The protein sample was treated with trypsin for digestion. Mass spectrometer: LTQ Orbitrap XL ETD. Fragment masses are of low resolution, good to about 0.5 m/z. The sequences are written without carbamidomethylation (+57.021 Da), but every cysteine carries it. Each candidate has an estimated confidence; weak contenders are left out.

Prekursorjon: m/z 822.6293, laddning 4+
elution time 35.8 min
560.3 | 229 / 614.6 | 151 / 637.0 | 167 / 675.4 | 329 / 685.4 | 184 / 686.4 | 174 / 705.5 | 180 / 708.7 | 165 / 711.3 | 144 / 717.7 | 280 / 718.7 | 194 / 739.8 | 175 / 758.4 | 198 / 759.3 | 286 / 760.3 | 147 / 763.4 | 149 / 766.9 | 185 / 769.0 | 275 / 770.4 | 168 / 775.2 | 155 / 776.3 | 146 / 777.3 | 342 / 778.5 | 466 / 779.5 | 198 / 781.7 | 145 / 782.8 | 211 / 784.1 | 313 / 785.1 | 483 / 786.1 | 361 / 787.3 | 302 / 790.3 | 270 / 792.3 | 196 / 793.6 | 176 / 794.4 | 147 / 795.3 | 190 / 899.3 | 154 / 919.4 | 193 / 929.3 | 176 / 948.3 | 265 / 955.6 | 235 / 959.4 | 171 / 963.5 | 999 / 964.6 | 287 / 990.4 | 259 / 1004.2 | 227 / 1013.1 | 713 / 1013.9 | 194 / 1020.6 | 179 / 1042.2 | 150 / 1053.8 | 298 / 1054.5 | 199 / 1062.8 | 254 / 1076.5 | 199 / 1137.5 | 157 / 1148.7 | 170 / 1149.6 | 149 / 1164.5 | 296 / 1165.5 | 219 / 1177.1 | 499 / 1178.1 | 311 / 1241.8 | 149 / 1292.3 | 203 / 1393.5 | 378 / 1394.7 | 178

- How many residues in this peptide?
  The peptide has 31 residues.

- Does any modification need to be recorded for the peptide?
  No modifications to list.

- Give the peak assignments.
  560.3 [y5+], 675.4 [y6+], 790.3 [y7+], 919.4 [y8+], 990.4 [y9+], 1137.5 [y10+], 963.5 [y17++], 1013.1 [y18++], 1062.8 [y19++], 1148.7 [y21++], 1177.1 [y22++], 785.1 [y22+++], 1241.8 [y23++], 1292.3 [y24++], 1393.5 [y26++], 1164.5 [b12+], 1076.5 [b21++], 778.5 [a8+], 929.3 [b18++ or y26+++], 1165.5 [b12+ isotope]

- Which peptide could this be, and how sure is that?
  - KTTATTTTEGGDVVNEDHGVHFAEDDNPTTK [99%]

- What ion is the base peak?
  Peak at m/z 963.5, assigned y17++: the last 17 residues (NEDHGVHFAEDDNPTTK), charge 2+.

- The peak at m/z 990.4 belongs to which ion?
  The peak at m/z 990.4 is y9+: the last 9 residues (AEDDNPTTK), charge 1+.

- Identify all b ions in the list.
  b12 and b21.